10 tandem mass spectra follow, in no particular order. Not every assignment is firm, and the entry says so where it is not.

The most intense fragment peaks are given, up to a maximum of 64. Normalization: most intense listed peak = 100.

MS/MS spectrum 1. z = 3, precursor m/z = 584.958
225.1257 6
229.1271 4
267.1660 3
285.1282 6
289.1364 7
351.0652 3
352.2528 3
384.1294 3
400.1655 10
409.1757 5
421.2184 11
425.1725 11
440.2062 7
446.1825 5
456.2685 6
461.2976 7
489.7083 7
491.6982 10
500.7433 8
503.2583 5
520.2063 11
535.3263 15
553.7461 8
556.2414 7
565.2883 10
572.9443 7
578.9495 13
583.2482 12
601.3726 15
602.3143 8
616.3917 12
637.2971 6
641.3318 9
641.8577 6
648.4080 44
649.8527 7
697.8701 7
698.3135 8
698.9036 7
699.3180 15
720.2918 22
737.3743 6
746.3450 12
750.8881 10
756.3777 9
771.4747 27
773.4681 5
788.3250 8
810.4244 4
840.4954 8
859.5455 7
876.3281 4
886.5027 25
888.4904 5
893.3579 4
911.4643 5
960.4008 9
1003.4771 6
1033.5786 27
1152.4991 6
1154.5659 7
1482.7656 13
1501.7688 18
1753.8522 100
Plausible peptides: {"DHMAQHFN[Deamidated]GLLEIAR": "90%"}
Interpreted peaks: y(2)-NH3 at 229.1271 | b(3) at 384.1294 | int. HFN[Deamidated] at 400.1655 | b(7)-H2O++ at 425.1725 | b(8)++ at 491.6982 | b(9)++ at 520.2063 | prec-H2O+++ at 578.9495 | y(5) at 601.3726 | y(11)-NH3++ at 641.3318 | y(11)++ at 649.8527 | b(6) at 720.2918 | y(13)++ at 750.8881 | y(7) at 771.4747 | y(14)-H2O++ at 810.4244 | y(8) at 886.5027 | y(9) at 1033.5786 | b(10) at 1152.4991 | y(13)-H2O at 1482.7656

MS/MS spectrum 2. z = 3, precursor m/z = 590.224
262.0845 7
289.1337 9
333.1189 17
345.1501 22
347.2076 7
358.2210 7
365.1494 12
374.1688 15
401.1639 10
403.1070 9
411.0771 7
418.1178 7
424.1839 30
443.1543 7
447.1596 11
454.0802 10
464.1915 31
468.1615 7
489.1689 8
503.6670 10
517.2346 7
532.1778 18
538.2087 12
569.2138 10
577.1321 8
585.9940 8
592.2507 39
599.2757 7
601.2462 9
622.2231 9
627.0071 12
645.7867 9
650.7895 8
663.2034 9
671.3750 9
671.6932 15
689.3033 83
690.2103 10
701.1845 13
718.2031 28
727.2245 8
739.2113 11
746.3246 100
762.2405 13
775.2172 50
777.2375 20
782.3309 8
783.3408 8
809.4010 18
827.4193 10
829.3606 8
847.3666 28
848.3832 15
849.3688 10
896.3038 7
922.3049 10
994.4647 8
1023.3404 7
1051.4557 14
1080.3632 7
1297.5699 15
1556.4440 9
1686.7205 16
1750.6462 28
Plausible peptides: {"C[Cysteinyl]AC[Carbamidomethyl]TYGFTGPQC[Carbamidomethyl]ER": "85%"}
Interpreted peaks: int. C[Carbamidomethyl]T at 262.0845 | y(5)++ at 345.1501 | y(6)-NH3++ at 365.1494 | y(7)++ at 424.1839 | y(3)-NH3 at 447.1596 | b(3) at 454.0802 | y(3) at 464.1915 | y(9)-H2O++ at 517.2346 | y(4) at 592.2507 | y(5) at 689.3033 | b(5) at 718.2031 | y(6) at 746.3246 | b(6) at 775.2172 | y(7)-H2O at 829.3606 | y(7) at 847.3666 | b(7) at 922.3049 | b(8) at 1023.3404 | y(9) at 1051.4557 | b(9) at 1080.3632 | y(11)-H2O at 1297.5699

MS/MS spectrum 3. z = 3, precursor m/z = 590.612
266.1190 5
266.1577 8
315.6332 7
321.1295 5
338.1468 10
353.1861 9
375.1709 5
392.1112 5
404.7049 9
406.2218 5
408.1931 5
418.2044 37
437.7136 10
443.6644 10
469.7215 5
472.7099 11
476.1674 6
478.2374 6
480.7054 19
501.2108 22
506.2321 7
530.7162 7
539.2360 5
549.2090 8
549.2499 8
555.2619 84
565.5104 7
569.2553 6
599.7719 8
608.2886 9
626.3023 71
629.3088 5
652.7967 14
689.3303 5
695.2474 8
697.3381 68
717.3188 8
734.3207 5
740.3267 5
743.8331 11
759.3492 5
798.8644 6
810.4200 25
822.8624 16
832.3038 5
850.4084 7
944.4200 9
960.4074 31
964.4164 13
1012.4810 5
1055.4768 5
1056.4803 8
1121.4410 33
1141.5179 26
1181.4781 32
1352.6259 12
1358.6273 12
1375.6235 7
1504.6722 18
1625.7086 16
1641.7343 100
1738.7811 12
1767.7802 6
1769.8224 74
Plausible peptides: not identified

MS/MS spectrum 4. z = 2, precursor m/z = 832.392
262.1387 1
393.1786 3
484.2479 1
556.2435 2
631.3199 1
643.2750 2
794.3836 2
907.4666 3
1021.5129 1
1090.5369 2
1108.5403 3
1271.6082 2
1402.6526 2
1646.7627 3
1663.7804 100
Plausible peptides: {"TRPEFYLNSYMN[Deamidated]K": "99%"}
Interpreted peaks: y(2) at 262.1387 | y(3) at 393.1786 | b(4) at 484.2479 | y(4) at 556.2435 | b(5) at 631.3199 | y(5) at 643.2750 | b(6) at 794.3836 | b(7) at 907.4666 | b(8) at 1021.5129 | b(9)-H2O at 1090.5369 | b(9) at 1108.5403 | b(10) at 1271.6082 | b(11) at 1402.6526 | prec at 1663.7804

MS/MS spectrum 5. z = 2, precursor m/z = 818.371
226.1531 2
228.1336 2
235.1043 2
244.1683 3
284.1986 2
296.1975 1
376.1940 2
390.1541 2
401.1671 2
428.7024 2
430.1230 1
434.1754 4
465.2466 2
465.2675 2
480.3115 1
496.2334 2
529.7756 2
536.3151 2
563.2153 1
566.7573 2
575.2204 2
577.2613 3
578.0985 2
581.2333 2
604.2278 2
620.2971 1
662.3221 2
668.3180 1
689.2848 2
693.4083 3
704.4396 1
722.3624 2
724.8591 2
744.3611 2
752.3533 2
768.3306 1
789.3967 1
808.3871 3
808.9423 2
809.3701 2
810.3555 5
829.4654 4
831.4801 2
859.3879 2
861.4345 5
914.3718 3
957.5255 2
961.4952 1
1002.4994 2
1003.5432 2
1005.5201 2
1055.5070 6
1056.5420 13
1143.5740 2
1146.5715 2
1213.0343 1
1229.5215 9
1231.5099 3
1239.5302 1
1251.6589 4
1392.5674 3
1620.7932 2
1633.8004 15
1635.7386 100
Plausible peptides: {"MTSNFPVDLSDYPK with a sodium ion in place of a proton (+21.982 Da); the site is not settled": "40%"}
Interpreted peaks: y(2) at 244.1683 | b(4) at 434.1754 | b(5) at 581.2333 | y(6) at 722.3624 | prec-H2O++ at 809.3701 | y(7) at 859.3879 | b(8) at 914.3718 | y(9) at 1055.5070 | b(11) at 1229.5215 | b(12) at 1392.5674 | prec at 1635.7386

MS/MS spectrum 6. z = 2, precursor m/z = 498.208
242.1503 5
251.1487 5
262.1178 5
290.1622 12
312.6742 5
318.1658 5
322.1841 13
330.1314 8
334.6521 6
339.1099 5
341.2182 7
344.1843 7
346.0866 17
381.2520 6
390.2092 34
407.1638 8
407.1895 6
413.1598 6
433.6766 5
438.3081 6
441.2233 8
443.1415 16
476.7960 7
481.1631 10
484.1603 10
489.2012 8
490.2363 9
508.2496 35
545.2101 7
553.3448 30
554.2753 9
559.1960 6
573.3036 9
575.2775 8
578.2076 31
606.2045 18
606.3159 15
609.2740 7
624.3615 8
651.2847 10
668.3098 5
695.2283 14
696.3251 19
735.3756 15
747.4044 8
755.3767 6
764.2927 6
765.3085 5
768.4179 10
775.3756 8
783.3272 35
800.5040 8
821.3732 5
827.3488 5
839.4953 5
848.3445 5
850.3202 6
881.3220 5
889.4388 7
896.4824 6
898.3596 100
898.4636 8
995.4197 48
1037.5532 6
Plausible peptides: {"PDDDYWGK": "98%"}
Interpreted peaks: y(5)++ at 334.6521 | int. DDD at 346.0866 | y(3) at 390.2092 | b(4) at 443.1415 | prec-H2O++ at 489.2012 | a(5) at 578.2076 | b(5) at 606.2045 | y(5)-NH3 at 651.2847 | y(5) at 668.3098 | y(6)-H2O at 765.3085 | y(6) at 783.3272 | y(7)-NH3 at 881.3220 | y(7) at 898.3596

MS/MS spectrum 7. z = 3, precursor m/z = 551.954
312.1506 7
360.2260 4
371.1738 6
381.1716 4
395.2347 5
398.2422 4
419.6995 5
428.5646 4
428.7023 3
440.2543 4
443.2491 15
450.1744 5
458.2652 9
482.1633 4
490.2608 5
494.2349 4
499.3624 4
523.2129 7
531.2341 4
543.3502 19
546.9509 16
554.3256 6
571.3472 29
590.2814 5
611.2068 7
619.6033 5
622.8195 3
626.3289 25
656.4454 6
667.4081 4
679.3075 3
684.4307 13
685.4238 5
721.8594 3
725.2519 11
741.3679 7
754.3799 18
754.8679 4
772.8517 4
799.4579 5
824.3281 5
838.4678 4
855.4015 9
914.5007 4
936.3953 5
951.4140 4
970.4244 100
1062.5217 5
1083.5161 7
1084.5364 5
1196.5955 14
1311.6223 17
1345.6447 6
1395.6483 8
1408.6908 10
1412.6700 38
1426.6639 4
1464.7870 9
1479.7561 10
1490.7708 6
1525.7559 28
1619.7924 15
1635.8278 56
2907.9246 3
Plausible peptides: {"KLTDIIN[Deamidated]NDHENVK": "98%"}
Interpreted peaks: y(3) at 360.2260 | b(4)-H2O at 440.2543 | int. LTDI at 443.2491 | b(4) at 458.2652 | int. N[Deamidated]NDH at 482.1633 | a(5) at 543.3502 | b(5)-NH3 at 554.3256 | b(5) at 571.3472 | y(10)-NH3++ at 590.2814 | y(5) at 626.3289 | b(6)-NH3 at 667.4081 | b(6) at 684.4307 | b(13)++ at 754.3799 | y(13)-NH3++ at 754.8679 | b(7) at 799.4579 | y(7) at 855.4015 | y(8) at 970.4244 | y(9) at 1083.5161 | y(10) at 1196.5955 | y(11) at 1311.6223 | y(12)-NH3 at 1395.6483 | b(12) at 1408.6908 | y(12) at 1412.6700 | y(13) at 1525.7559

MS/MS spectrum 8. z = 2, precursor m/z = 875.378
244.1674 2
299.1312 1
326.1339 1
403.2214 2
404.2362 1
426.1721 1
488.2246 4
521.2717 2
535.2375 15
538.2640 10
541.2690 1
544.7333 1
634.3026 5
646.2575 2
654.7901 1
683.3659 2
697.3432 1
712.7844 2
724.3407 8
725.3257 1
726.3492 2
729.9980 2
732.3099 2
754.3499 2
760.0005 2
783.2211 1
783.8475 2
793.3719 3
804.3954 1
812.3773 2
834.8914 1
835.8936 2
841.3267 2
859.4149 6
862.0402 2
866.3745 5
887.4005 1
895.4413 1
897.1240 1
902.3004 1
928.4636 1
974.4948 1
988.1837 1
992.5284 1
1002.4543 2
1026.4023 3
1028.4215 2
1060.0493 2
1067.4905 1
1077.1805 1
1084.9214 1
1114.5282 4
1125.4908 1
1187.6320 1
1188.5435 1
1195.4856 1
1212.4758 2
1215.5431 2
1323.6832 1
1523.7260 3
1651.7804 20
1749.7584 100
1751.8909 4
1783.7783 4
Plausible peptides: {"GETHLWS[Phospho]PQVSEDGK": "70%"}
Interpreted peaks: y(5) at 535.2375 | b(5) at 538.2640 | y(6) at 634.3026 | y(11)-NH3++ at 654.7901 | b(6) at 724.3407 | b(7)-H3PO4 at 793.3719 | y(8) at 859.4149 | prec-H2O++ at 866.3745 | y(9) at 1026.4023 | y(10)-H3PO4 at 1114.5282 | y(10)-NH3 at 1195.4856 | y(10) at 1212.4758 | b(10) at 1215.5431

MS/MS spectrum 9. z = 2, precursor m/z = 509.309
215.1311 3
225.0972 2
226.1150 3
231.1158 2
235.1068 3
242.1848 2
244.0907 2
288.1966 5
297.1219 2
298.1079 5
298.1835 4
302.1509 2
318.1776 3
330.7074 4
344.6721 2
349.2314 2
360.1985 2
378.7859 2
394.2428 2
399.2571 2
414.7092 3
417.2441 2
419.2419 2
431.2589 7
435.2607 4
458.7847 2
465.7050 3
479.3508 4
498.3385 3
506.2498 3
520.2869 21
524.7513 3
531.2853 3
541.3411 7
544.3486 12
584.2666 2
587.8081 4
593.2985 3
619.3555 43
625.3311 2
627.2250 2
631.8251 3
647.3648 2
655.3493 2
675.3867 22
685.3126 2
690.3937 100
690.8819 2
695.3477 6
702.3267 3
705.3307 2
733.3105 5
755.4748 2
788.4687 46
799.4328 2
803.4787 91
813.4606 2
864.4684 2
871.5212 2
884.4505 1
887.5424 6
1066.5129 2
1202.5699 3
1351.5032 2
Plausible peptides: {"TILAVTRPF": "50%", "TLLAVTRPF": "50%"}
The sequence fits with Ile and with Leu.
Interpreted peaks (top candidate): b(4) at 399.2571 | y(3) at 419.2419 | y(8)++ at 458.7847 | y(4) at 520.2869 | y(5) at 619.3555 | y(6) at 690.3937 | b(7) at 755.4748 | y(7) at 803.4787

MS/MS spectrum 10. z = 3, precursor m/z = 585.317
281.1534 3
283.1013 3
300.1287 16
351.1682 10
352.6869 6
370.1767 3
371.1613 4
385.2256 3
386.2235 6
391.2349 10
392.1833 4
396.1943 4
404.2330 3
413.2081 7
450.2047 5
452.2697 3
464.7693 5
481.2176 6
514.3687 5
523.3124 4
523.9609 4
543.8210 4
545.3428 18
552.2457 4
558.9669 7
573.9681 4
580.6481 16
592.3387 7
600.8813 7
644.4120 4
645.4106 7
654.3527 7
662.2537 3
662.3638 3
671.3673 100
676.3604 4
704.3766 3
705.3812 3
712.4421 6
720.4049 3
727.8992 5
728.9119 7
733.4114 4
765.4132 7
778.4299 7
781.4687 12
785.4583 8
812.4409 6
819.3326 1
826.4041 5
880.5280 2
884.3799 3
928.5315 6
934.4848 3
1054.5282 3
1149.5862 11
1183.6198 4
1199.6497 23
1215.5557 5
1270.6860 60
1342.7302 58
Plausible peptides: {"ANNIAAN[Deamidated]GVFHVVTGLR": "95%"}
Interpreted peaks: b(3)-NH3 at 283.1013 | b(3) at 300.1287 | y(7)++ at 391.2349 | b(4)-NH3 at 396.1943 | b(4) at 413.2081 | y(8)++ at 464.7693 | y(5) at 545.3428 | y(6) at 644.4120 | y(13)-H2O++ at 662.3638 | y(13)++ at 671.3673 | y(14)++ at 727.8992 | y(7) at 781.4687 | b(9) at 826.4041 | y(8) at 928.5315 | y(11) at 1199.6497 | y(12) at 1270.6860

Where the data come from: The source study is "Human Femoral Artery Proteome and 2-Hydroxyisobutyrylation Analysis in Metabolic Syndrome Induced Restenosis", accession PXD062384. Organism(s): Homo sapiens. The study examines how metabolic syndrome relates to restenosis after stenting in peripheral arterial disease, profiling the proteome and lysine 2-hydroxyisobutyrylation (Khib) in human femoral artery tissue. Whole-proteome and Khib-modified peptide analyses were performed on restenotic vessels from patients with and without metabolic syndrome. Protease: trypsin. Tandem mass spectra were obtained on timsTOF Pro. Where isotope peaks gave a fragment's charge, it was converted to its singly charged m/z.